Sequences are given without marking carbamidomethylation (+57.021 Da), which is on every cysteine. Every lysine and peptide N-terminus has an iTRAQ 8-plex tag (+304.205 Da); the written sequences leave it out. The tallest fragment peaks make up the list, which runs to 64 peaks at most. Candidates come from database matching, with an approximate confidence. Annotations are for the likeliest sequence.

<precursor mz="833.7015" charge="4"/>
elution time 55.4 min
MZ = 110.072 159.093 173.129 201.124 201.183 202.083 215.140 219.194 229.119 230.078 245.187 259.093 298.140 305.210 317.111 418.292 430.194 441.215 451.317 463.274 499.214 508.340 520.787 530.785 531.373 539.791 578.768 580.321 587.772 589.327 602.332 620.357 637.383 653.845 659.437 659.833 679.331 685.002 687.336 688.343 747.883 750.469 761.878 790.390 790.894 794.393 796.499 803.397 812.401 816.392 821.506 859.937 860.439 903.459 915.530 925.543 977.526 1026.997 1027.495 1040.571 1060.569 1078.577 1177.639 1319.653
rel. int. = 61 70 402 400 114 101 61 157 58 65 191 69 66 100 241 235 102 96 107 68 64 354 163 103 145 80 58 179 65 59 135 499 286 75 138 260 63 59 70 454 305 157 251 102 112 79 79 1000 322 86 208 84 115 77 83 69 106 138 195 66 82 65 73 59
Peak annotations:
y1	451.317
y2	508.340
y3	637.383
y4	750.469
y5	821.506
b3	620.357
b6	977.526
b7	1078.577
b8	1177.639
b7-H2O	1060.569
Leading candidate: DSLPPYTVEELTFAGVSVDSVAIEGK
Match probability: 0.90
PTMs: only the fixed ones; Molecular formula: C136[13C]14H239N33[15N]2O49; Theoretical neutral mass: 3330.7696 Da; Error: +2.2 ppm; Protein match: Hemocyanin subunit L1 (A0A059TGC6); Neutral mass: 3330.777 Da; Order taken from the database: D1-L3, P4-Y6, E9-V21

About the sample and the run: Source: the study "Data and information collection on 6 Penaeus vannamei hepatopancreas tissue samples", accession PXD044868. Organism of origin: Penaeus vannamei. Sample details: material: hepatopancreas; treatment: white spot syndrome virus infection; time: 12 h post infection. The protease here was trypsin. Measured on Q Exactive HF.